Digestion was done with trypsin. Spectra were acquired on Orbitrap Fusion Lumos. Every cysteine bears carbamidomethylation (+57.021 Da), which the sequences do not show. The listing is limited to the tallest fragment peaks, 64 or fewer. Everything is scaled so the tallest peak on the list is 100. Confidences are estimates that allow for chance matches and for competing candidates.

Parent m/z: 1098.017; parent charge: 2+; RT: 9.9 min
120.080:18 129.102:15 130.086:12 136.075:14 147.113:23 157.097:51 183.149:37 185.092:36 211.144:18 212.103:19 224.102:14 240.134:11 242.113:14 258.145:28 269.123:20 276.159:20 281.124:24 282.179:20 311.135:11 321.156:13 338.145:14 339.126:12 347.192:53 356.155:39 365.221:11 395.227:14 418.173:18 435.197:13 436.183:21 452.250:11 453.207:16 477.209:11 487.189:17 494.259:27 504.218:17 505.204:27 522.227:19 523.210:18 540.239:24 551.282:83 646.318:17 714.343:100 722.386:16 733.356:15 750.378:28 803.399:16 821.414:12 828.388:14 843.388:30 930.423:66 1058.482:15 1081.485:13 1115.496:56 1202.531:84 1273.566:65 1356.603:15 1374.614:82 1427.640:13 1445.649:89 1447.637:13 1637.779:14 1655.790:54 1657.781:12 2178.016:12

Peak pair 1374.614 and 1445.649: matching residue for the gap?
The distance between the peaks is 71.035, which fits the residue mass of alanine (A), 71.037.

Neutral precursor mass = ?
Using (m/z − 1.00728) × 2, the mass is 2194.019 Da.

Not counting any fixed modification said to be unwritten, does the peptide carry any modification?
No, none.

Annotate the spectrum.
147.113 → y1+ +K
347.192 → y3+ +AE
494.259 → y4+ +F
551.282 → y5+ +G
714.343 → y6+ +Y
843.388 → y7+ +E
930.423 → y8+ +S
1058.482 → y9+ +Q
1115.496 → y10+ +G
1202.531 → y11+ +S
1273.566 → y12+ +A
1374.614 → y13+ +T
1445.649 → y14+ +A
1655.790 → y16+ +PI
185.092 → b2+ +SP
356.155 → b4+ +NG
453.207 → b5+ +P
540.239 → b6+ +S
750.378 → b8+ +PI
821.414 → b9+ +A
129.102 → y1-H2O+
130.086 → y1-NH3+
258.145 → y2-H2O+
1356.603 → y13-H2O+
1427.640 → y14-H2O+
1637.779 → y16-H2O+
281.124 → b3-H2O+
338.145 → b4-H2O+
339.126 → b4-NH3+
435.197 → b5-H2O+
436.183 → b5-NH3+
522.227 → b6-H2O+
523.210 → b6-NH3+
733.356 → b8-NH3+
803.399 → b9-H2O+
157.097 → a2+
722.386 → a8+
183.149 → int(PI-CO)
211.144 → int(PI)
212.103 → int(PN)
224.102 → int(GPS-H2O)
242.113 → int(GPS)
269.123 → int(PNG)
282.179 → int(PIA)
395.227 → int(PSPI)
120.080 → imm. F
136.075 → imm. Y

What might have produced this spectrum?
SPNGPSPIATASGQSEYGFAEK
Probability: 0.99
Also possible: n/a

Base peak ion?
At m/z 714.343 the ion is y6+, which denotes the last 6 residues (YGFAEK), charge 1+.

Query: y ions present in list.
y1, y3, y4, y5, y6, y7, y8, y9, y10, y11, y12, y13, y14 and y16.